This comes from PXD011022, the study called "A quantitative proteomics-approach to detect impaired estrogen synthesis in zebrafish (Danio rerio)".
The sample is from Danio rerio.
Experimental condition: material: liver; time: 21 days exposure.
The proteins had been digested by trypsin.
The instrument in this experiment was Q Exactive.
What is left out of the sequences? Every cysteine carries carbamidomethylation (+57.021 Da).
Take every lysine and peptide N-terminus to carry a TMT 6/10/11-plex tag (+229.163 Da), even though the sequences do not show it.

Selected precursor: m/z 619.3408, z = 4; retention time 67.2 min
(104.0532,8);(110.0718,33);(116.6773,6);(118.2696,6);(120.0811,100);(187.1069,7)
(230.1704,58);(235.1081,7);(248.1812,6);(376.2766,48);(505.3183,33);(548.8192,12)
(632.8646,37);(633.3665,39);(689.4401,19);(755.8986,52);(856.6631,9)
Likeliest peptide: VEGRPGASLPAMDFQALEK (fairly confident, 90%)
Calculated monoisotopic mass: 2473.3405 Da
Precursor error: -2.6 ppm
Intensity explained: 84%
Ion assignments: imm M (104.0532); imm F (120.0811); whole tag (230.1704); y1+ (376.2766); y2+ (505.3183); b9++ (548.8192); b11++ (632.8646); b11++ M+1 (633.3665); y4+ (689.4401); b13++ (755.8986)